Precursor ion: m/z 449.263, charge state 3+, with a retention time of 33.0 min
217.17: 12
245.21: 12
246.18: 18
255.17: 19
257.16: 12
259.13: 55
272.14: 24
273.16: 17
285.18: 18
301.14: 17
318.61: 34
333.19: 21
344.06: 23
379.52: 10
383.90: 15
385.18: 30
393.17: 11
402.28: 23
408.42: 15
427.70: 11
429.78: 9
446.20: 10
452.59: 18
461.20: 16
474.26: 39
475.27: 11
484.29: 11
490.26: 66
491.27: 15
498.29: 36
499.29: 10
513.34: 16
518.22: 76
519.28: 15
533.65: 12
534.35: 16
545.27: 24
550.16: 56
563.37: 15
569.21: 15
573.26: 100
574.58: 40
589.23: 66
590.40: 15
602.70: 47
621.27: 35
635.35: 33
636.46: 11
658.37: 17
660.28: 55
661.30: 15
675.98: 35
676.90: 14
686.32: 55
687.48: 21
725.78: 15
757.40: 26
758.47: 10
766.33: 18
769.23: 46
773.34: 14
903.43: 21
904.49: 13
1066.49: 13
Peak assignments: y(3) = 333.19 | b(7)++ = 379.52 | a(4) = 446.20 | y(4) = 461.20 | b(4) = 474.26 | b(4) isotope = 475.27 | b(10)-H2O++ = 498.29 | y(5) = 518.22 | y(5) isotope = 519.28 | a(5) = 545.27 | b(5) = 573.26 | y(6) = 589.23 | y(6) isotope = 590.40 | y(7) = 660.28 | y(7) isotope = 661.30 | b(6) = 686.32 | b(6) isotope = 687.48 | b(7) = 757.40 | b(7) isotope = 758.47 | y(8) = 773.34
Best candidate: RFAVVLAAGQGTR, 0.99
Modifications: none | Molecular formula: C59H100N20O16 | Share of listed intensity explained: 39% | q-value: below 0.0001 | From protein: Bifunctional protein GlmU (glmU, P14192) | Location: 4-16 | Organism: Bacillus subtilis | Order not shown by the fragments: R1-V4, G11-R13

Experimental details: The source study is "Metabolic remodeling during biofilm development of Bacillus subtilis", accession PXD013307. Taxonomy: Bacillus subtilis subsp. subtilis NCIB 3610 = ATCC 6051 = DSM 10. Sample conditions: strain: NCIB 3610; material: pellicle biofilm cells; time: 32 h. Proteins were subjected to digestion with trypsin. Peptide fragmentation: HCD. Fragment masses are of low resolution, good to about 0.5 m/z.